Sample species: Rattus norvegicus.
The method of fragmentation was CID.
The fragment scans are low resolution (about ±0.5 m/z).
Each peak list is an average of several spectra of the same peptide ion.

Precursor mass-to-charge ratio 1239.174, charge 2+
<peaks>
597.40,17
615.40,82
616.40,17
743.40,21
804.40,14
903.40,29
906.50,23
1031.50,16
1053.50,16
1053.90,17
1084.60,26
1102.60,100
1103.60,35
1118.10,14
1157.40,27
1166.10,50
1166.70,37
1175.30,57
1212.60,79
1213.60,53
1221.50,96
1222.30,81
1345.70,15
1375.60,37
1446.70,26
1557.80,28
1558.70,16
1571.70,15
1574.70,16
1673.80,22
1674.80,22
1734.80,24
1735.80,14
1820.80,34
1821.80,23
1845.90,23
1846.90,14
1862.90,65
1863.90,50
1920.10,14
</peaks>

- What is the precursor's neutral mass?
  It comes to 2476.333 Da, via (m/z − 1.00728) × 2.

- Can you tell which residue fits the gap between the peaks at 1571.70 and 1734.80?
  Gap 163.10: tyrosine (Y), residue mass 163.06.

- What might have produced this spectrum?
  NKESVVFVQTDKPVYKPGQSVK
Assignment confidence: 99%
Alternative assignments: none

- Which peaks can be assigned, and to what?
  y6 = 615.40 | y7 = 743.40 | y8 = 906.50 | y10 = 1102.60 | y12 = 1345.70 | y13 = 1446.70 | y14 = 1574.70 | y15 = 1673.80 | y16 = 1820.80 | y17 = 1920.10 | y19^2 = 1053.90 | y20^2 = 1118.10 | b7 = 804.40 | b8 = 903.40 | b9 = 1031.50 | b12 = 1375.60 | b14 = 1571.70 | b15 = 1734.80 | b16 = 1862.90 | b21^2 = 1166.10 | y10-H2O = 1084.60 | y14-NH3 = 1557.80 | b16-NH3 = 1845.90 | y6 isotope = 616.40 | y10 isotope = 1103.60 | y14-NH3 isotope = 1558.70 | y15 isotope = 1674.80 | b15 isotope = 1735.80 | y16 isotope = 1821.80 | b16-NH3 isotope = 1846.90 | b16 isotope = 1863.90